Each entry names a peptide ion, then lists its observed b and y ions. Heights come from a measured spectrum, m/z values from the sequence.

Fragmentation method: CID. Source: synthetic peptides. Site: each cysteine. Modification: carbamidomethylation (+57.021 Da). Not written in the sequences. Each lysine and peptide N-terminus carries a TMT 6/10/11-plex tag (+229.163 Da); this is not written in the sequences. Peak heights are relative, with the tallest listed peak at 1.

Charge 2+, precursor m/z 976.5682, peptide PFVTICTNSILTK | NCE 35
(376.276 0.41) "y1"
(452.787 0.02) "y6^2"
(474.291 0.59) "b2"
(477.323 0.46) "y2"
(503.311 0.05) "y7^2"
(573.360 0.73) "b3"
(583.326 0.02) "y8^2"
(590.407 0.46) "y3"
(674.407 0.78) "b4"
(703.492 0.11) "y4"
(787.492 0.55) "b5"
(790.524 0.18) "y5"
(813.460 0.07) "y12^2"
(904.567 0.30) "y6"
(947.522 0.92) "b6"
(1005.614 0.22) "y7"
(1048.570 0.12) "b7"
(1162.613 0.17) "b8"
(1165.645 1.00) "y8"
(1249.645 0.24) "b9"
(1278.729 0.40) "y9"
(1362.729 0.23) "b10"
(1379.777 0.83) "y10"
(1475.813 0.21) "b11"
(1478.845 0.22) "y11"
(1576.861 0.19) "b12"
(1625.913 0.03) "y12"

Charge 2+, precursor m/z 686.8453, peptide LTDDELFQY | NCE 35
(310.140 0.15) "y2"
(343.254 0.02) "b1"
(444.302 0.01) "b2"
(457.208 0.11) "y3"
(559.329 0.01) "b3"
(570.292 0.02) "y4"
(674.356 0.01) "b4"
(803.398 0.14) "b5"
(916.482 1.00) "b6"
(1030.436 0.01) "y8"
(1063.551 0.48) "b7"
(1191.609 0.04) "b8"

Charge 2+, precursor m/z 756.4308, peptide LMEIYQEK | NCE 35
(343.254 0.42) "b1"
(376.276 0.96) "y1"
(455.266 0.02) "y5^2"
(474.295 0.33) "b2"
(505.318 0.33) "y2"
(519.787 0.04) "y6^2"
(585.307 0.01) "y7^2"
(603.337 1.00) "b3"
(633.377 0.55) "y3"
(716.421 0.66) "b4"
(796.440 0.80) "y4"
(879.485 0.36) "b5"
(909.524 0.59) "y5"
(1007.543 0.22) "b6"
(1038.567 0.52) "y6"
(1136.586 0.56) "b7"
(1169.607 0.68) "y7"